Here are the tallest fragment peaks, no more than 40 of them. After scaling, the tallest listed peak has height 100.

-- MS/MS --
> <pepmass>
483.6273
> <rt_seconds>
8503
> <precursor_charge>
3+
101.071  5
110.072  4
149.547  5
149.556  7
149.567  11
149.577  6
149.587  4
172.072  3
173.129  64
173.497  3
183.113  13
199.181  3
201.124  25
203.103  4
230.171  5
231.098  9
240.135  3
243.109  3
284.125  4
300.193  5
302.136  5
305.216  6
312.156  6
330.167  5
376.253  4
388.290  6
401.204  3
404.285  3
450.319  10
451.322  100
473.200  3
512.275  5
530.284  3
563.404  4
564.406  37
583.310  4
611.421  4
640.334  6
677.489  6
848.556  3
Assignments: 451.32 -> y1 | 564.41 -> y2 | 677.49 -> y3 | 848.56 -> y5 | 201.12 -> b2 | 300.19 -> b3 | 530.28 -> b5 | 183.11 -> b2-18 | 512.28 -> b5-18 | 583.31 -> b6-18 | 640.33 -> b7-18 | 173.13 -> a2 | 172.07 -> internal GN | 203.10 -> internal TE-28 | 231.10 -> internal TE | 243.11 -> internal AGN | 284.13 -> internal TEA-18 | 302.14 -> internal TEA | 312.16 -> internal VTE-18 | 330.17 -> internal VTE | 401.20 -> internal VTEA | 305.22 -> cleaved tag
Sequence: TVVTEAGNLLK(+304.21) (confident)
Mods: a TMTpro tag on K11 | Elemental formula: C58[13C]7H114N14[15N]2O20 | Monoisotopic mass: 1447.8571 Da | Precursor mass error: +2.1 ppm | Cleavages seen: 7 of 10 | Source protein: Prosaposin (Psap, Q61207) | Location: 68-78 | Species: Mus musculus | Residues the ladder does not order: T1-V2, T4-E5, G7-N8

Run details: Organism: Mus musculus. Cleaved with trypsin. Instrument and fragmentation method: Orbitrap Fusion, HCD.